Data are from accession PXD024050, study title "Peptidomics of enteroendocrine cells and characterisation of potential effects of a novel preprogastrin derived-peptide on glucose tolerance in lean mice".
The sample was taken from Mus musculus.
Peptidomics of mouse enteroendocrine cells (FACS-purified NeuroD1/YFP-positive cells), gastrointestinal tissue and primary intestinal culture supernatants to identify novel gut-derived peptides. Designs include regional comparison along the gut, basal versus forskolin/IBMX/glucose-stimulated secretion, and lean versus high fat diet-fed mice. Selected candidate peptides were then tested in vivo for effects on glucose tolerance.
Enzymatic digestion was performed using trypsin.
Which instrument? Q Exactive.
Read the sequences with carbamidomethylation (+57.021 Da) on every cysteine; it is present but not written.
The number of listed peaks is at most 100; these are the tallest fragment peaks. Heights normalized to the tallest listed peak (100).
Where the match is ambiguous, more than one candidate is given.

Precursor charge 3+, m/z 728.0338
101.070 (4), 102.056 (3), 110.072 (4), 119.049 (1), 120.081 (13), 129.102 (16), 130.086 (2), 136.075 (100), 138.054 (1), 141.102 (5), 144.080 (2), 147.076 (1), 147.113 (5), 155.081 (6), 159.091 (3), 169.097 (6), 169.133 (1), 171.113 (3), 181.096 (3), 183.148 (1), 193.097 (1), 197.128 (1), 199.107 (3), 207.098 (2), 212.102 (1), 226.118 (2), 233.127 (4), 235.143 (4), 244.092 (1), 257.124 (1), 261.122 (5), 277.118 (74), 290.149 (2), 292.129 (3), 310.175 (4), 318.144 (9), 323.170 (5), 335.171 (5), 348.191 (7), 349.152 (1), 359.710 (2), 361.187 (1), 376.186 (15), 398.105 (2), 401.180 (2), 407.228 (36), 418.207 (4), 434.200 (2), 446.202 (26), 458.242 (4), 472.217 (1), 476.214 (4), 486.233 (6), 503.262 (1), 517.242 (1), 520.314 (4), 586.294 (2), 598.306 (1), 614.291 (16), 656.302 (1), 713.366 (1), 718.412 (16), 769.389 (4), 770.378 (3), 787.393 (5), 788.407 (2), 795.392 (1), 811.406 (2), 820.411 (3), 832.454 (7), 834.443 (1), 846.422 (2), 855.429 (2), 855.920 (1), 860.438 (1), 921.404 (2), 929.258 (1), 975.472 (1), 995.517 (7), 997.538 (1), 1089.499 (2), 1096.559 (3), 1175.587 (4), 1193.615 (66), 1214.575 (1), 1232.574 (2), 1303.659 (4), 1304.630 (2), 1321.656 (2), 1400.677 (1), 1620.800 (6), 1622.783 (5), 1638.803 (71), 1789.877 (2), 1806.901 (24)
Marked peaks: 147.113 = y1+ +K; 310.175 = y2+ +Y; 407.228 = y3+ +P; 520.314 = y4+ +L; 718.412 = y6+ +PT; 359.710 = y6++; 832.454 = y7+ +N; 995.517 = y8+ +Y; 1096.559 = y9+ +T; 1193.615 = y10+ +P; 1638.803 = y14+; 855.429 = y15++ +A; 1806.901 = y16+ +P; 277.118 = b2+ +[Acetyl]-AY; 376.186 = b3+ +V; 129.102 = y1-H2O+; 130.086 = y1-NH3+; 147.076 = y2-NH3++; 1303.659 = y11-H2O+; 1620.800 = y14-H2O+; 846.422 = y15-H2O++; 1789.877 = y16-NH3+; 348.191 = a3+; 141.102 = int PA-CO; 155.081 = int PG; 169.097 = int PA; 169.133 = int VP-CO; 171.113 = int PT-CO; 181.096 = int PT-H2O; 197.128 = int VP; 199.107 = int PT; 212.102 = int NP; 226.118 = int QP; 233.127 = int PY-CO; 261.122 = int PY; 292.129 = int YQ; 318.144 = int PGY; 323.170 = int PAPG; 349.152 = int GYQ; 446.202 = int PGYQ; 476.214 = int PTYN; 486.233 = int PAPGY; 614.291 = int PAPGYQ; 101.070 = imm Q; 136.075 = imm Y
Top candidate: [Acetyl]-AYVPAPGYQPTYNPTLPYK [99%]
PTMs: acetylation on the N-terminus | Formula: C105H148N22O29 | Monoisotopic mass: 2181.0783 Da | Mass error: +0.6 ppm | Cleavages seen: 13 of 18